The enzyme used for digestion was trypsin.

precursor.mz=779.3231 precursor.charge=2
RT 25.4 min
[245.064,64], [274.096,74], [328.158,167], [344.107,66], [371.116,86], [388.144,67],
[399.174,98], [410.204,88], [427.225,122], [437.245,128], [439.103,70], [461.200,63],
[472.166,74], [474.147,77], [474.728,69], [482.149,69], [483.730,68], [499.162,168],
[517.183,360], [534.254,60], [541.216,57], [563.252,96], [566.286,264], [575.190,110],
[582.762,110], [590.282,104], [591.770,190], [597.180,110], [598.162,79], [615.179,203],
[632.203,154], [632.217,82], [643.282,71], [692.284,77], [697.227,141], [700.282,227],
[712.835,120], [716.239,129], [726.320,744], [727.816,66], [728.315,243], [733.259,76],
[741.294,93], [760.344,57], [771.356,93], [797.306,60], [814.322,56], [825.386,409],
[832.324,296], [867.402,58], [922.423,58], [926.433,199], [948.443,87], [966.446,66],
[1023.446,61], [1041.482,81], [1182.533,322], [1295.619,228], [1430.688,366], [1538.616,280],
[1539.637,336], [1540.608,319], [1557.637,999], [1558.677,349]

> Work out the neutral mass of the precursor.
The m/z less the proton mass (1.00728), all multiplied by 2, is 1556.632 Da.

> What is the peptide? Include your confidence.
#1 SADNEDTVC[Carbamidomethyl]EYVR 99%

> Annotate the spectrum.
- 371.12: b4-17
- 388.14: b4
- 437.25: y3
- 474.15: int(DNED)
- 517.18: b5
- 566.29: y4
- 615.18: b6-17
- 632.22: b6
- 700.28: y11^2
- 716.24: b7-17
- 726.32: y5
- 733.26: b7
- 814.32: b8-18
- 825.39: y6
- 832.32: b8
- 926.43: y7
- 1023.45: y8-18
- 1557.64: parent

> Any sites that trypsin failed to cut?
None were missed.